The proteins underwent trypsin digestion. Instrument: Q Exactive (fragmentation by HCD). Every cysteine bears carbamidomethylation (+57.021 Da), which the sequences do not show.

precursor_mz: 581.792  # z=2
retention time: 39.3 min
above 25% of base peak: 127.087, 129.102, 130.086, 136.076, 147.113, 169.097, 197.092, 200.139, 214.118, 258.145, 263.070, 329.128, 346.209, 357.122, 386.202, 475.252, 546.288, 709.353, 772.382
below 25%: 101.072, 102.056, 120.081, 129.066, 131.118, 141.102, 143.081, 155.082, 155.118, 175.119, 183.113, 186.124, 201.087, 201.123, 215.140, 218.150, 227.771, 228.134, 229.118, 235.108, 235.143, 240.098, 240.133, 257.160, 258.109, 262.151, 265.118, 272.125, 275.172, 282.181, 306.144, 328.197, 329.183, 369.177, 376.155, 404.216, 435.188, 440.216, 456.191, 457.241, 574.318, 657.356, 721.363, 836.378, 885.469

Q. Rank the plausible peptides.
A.
#1 VNIDM(ox)VEQAK - very high

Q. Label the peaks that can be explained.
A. 101.072 -> imm(Q), 102.056 -> imm(E), 129.102 -> y1-H2O, 130.086 -> y1-NH3, 147.113 -> y1, 186.124 -> a2, 197.092 -> b2-NH3, 200.139 -> y2-H2O, 201.123 -> y2-NH3, 214.118 -> b2, 218.150 -> y2, 328.197 -> y3-H2O, 329.183 -> y3-NH3, 346.209 -> y3, 376.155 -> internal-IDM(ox), 457.241 -> y4-H2O, 475.252 -> y4, 574.318 -> y5, 657.356 -> y6-CH4SO, 721.363 -> y6, 772.382 -> y7-CH4SO, 836.378 -> y7, 885.469 -> y8-CH4SO

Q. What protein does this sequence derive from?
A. V-type proton ATPase subunit C (Vha44, Q9V7N5), residues 826 to 835.

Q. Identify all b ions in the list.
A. b2.

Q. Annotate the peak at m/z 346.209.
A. The signal at m/z 346.209 corresponds to y3, namely the last 3 residues (QAK), charge 1+.

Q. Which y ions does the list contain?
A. y1, y2, y3, y4, y5, y6 and y7.